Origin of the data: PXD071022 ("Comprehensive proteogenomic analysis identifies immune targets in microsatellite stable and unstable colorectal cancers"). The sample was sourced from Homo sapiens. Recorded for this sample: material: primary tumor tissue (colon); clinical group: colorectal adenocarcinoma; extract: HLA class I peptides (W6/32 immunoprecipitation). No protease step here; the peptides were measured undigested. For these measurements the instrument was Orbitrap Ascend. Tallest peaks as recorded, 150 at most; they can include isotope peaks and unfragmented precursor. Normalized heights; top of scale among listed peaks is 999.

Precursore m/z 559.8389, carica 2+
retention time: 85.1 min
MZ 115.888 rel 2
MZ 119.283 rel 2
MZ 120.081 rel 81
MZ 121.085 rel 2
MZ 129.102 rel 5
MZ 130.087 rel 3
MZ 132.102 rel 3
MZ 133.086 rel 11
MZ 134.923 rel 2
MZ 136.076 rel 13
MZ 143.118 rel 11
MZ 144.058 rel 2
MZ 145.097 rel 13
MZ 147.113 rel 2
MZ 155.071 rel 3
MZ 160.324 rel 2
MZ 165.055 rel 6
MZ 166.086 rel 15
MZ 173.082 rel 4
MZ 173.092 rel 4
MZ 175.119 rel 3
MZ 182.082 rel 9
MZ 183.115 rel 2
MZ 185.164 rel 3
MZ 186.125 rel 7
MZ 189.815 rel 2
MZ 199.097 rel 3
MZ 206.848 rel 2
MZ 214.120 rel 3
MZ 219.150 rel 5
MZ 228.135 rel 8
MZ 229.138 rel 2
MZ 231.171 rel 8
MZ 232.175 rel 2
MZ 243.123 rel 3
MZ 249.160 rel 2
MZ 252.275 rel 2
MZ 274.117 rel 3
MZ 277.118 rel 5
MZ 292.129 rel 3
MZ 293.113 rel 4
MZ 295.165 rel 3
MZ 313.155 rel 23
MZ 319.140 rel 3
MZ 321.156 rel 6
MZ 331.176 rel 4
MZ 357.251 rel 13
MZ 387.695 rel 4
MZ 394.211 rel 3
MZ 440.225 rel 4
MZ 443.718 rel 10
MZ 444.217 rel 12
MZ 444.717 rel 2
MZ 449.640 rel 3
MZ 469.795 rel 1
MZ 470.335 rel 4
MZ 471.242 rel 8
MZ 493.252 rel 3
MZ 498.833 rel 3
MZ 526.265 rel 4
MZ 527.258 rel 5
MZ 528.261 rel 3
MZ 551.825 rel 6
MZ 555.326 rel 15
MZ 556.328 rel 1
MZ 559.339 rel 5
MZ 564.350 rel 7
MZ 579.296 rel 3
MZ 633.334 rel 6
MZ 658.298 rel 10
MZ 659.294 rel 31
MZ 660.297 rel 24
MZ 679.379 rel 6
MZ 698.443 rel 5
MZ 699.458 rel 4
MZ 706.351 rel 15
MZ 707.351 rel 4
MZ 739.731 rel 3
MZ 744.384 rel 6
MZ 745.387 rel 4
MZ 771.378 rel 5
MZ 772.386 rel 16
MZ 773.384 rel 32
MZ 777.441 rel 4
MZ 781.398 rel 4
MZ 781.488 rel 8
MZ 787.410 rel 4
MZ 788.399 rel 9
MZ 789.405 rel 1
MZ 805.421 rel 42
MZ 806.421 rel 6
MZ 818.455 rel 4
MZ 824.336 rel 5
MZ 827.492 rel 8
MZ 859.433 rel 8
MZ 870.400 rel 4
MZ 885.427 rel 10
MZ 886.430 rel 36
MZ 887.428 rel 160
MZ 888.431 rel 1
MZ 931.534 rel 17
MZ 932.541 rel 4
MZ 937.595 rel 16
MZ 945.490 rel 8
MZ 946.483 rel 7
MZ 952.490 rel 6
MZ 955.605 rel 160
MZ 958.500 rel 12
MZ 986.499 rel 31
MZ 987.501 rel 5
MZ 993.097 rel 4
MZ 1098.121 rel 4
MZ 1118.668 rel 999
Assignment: AVLRDLLRY (fairly confident, 90%)
Explained intensity: 51% | Backbone bonds with an ion: 4 of 8 | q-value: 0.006 | Source protein: Proline-, glutamic acid- and leucine-rich protein 1 (PELP1, Q8IZL8)
Fragment annotation: imm Y at 136.076, a2 at 143.118, y1 at 182.082, y2-NH3 at 321.156, b5 at 555.326, b5 isotope at 556.328, y4 at 564.350, y5 at 679.379, b7 at 781.488, y6-NH3 at 818.455, y7-NH3 at 931.534, y7-NH3 isotope at 932.541, b8 at 937.595, precursor at 1118.668
Further peaks fit a co-eluting peptide: RPADSMLNVL, 2+, precursor 558.30. Ions: y1 at 132.102, y2 at 231.171, b4 at 440.225, b5 at 527.258, b6 at 658.298, b7 at 771.378, b8 at 885.427